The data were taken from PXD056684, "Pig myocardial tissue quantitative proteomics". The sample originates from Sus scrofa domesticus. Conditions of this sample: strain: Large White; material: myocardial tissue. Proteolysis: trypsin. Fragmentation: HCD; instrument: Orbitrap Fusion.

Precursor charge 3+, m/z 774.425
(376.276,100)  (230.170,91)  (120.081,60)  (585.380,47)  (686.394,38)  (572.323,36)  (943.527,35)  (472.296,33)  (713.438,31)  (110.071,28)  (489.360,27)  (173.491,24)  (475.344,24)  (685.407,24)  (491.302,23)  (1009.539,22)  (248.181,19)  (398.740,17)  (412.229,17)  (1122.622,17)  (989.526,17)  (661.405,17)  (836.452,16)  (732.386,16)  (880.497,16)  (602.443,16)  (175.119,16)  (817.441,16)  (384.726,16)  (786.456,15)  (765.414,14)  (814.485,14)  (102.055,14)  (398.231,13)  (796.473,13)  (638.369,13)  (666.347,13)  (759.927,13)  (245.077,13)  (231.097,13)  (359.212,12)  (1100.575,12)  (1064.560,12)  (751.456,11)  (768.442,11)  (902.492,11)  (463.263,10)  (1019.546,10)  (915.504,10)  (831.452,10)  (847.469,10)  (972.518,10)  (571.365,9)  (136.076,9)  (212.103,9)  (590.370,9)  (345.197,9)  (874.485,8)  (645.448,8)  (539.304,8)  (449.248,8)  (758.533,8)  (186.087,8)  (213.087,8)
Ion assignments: y1 +R (175.119), y4 +QHV (539.304), y5 +V (638.369), y6 +I (751.456), y7 +E (880.497), y8 +E (1009.539), y9 +L (1122.622), b1 +[TMT6plex]-D (345.197), b3 +IN (572.323), b4 +I (685.407), b5 +T (786.456), b6 +E (915.504), b7 +G (972.518), b8 +Q (1100.575), b5-H2O (768.442), imm. E (102.055), imm. H (110.071), intact tag (230.170)
Call: [TMT6plex]-DINITEGQVLEEIVQHVR - very high
Theoretical neutral mass: 2320.2590 Da | Backbone bonds with an ion: 14 of 17 | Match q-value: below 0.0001 | Measured neutral mass: 2320.253 Da | Order not fixed by the main ion series: I2-N3, Q15-V17
Looks chimeric with: [TMT6plex]-GPSFNVASPESDFGVLLK[TMT6plex] (3+, m/z 774.76): y1 (376.276), y2 (489.360), y3 (602.443), b5 (732.386), y5 (758.533), b6 (831.452), b7 (902.492), b8 (989.526)